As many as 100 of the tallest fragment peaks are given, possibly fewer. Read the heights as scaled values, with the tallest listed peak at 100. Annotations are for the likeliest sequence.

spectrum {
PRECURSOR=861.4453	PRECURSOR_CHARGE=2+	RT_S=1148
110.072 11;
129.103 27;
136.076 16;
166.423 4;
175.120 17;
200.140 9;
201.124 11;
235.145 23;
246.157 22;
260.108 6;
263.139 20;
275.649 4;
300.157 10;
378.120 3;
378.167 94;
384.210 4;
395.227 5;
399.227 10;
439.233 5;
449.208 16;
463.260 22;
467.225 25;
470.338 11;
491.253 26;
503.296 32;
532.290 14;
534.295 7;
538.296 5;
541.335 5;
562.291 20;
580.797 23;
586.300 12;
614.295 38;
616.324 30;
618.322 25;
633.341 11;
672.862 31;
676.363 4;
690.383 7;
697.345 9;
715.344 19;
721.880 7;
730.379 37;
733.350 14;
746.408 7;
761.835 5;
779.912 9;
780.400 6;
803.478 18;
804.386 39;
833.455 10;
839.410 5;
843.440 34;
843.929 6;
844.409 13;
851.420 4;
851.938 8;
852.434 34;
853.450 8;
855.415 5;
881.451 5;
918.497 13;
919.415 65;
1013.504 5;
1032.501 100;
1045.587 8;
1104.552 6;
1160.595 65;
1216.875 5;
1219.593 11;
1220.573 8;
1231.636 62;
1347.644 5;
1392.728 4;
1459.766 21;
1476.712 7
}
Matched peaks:
- 175.12: y1
- 246.16: y2
- 503.30: y4
- 618.32: y5
- 733.35: y6
- 804.39: y7
- 919.42: y8
- 1032.50: y9
- 1160.60: y10
- 580.80: y10²⁺
- 1231.64: y11
- 616.32: y11²⁺
- 672.86: y12²⁺
- 1459.77: y13
- 730.38: y13²⁺
- 779.91: y14²⁺
- 263.14: b2
- 378.17: b3
- 491.25: b4
- 562.29: b5
- 690.38: b6
- 803.48: b7
- 918.50: b8
- 1104.55: b10
- 1219.59: b11
- 1476.71: b13
- 715.34: y6-H2O
- 235.15: a2
- 463.26: a4
- 534.30: a5
- 852.43: precursor-H2O²⁺
- 200.14: int(AK)
- 300.16: int(DIA)
- 399.23: int(VDIA)
- 136.08: Imm-Y
Candidate sequences:
1. YVDIAKLDADDKEAR, 99%
Modifications: none
Monoisotopic mass: 1720.8632 Da
Cleavages seen: 13 of 14
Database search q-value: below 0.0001
Protein match: Lipoprotein, NLP/P60 family (DVU_0896, Q72DN3)
Residues: 361-375
Observed mass: 1720.876 Da
Order not shown by the fragments: K12-E13

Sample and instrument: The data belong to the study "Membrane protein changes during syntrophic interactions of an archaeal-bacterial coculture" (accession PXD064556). Species listed for the study: Nitratidesulfovibrio vulgaris str. Hildenborough and Methanococcus maripaludis S2. Sample conditions: material: whole cells; medium: CCMA medium, anaerobic, 37 °C; time: stationary phase. Digestion protease: trypsin. Recorded with HCD fragmentation (instrument: Orbitrap Exploris 480).